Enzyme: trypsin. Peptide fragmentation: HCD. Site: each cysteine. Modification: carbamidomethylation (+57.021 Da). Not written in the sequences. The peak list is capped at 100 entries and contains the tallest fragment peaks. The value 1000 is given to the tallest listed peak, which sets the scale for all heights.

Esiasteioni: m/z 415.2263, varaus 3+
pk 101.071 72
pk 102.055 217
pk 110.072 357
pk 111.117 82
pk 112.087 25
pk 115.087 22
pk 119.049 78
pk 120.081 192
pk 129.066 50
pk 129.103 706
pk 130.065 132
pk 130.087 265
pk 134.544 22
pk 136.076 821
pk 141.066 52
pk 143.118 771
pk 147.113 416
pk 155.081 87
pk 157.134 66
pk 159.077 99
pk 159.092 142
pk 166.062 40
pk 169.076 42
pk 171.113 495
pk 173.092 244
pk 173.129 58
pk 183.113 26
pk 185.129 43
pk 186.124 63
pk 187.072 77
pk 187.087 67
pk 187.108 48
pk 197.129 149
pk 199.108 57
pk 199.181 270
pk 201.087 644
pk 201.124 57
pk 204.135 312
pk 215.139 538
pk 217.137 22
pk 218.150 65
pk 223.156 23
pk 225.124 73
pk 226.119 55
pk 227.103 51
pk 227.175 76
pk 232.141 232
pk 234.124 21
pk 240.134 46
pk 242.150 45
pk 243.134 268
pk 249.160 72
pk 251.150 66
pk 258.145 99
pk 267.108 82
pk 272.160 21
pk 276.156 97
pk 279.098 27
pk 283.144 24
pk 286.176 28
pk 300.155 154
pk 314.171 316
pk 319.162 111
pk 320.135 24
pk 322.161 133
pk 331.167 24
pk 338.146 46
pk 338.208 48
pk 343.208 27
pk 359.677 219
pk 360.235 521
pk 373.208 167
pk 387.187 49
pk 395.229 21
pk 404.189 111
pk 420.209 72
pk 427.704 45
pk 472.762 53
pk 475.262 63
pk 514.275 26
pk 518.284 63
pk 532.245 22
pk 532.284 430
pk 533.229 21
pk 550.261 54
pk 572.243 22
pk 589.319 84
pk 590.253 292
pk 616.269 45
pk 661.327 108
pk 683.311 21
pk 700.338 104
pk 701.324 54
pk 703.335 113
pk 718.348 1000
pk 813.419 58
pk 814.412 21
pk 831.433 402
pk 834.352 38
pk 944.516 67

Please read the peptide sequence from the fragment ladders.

The uncharged mass of the precursor at m/z 415.2263 (3+) is 1242.657 Da.

y ladder, read from the C-terminal end, beginning with water plus a proton (19.018):
y1 147.113: +128.095 = K
y3 360.235: +213.122 = a gap that may be G + R, or N + V (this step gives no order)
y4 475.262: +115.027 = D
y5 532.284: +57.022 = G
y6 661.327: +129.043 = E
y7 718.348: +57.021 = G
y8 831.433: +113.085 = L/I
y9 944.516: +113.083 = L/I
Going from the last y ion to the whole peptide (MH+): 299.15 = a gap that may be L/I + W (this step gives no order)

b fragments, read from the N-terminus, starting with one proton (1.007):
b2 171.113: +170.106 = a gap that may be A + V, or G + L/I (this step gives no order)
b3 300.155: +129.042 = E

So far the sequence reads [170.106 Da]ELLGEGD[213.122 Da]K, with masses in place of the unread parts. L stands for leucine or isoleucine, which have the same mass.

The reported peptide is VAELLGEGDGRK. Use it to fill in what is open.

Gap 170.106 -> VA (170.106)
Gap 213.122 -> GR (213.123)
Its calculated mass is 1242.657 Da, and the precursor gives 1242.657.

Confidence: near certain, 98%
Peak annotations:
- 147.113: y1
- 360.235: y3
- 475.262: y4
- 532.284: y5
- 661.327: y6
- 331.167: y6++
- 718.348: y7
- 359.677: y7++
- 831.433: y8
- 944.516: y9
- 472.762: y9++
- 171.113: b2
- 300.155: b3
- 129.103: y1-H2O
- 130.087: y1-NH3
- 343.208: y3-NH3
- 514.275: y5-H2O
- 322.161: y6-H2O++
- 700.338: y7-H2O
- 701.324: y7-NH3
- 813.419: y8-H2O
- 814.412: y8-NH3
- 395.229: b4-H2O
- 143.118: a2
- 272.160: a3
- 314.171: int AEL
- 102.055: imm(E)
- 112.087: imm(R-NH3)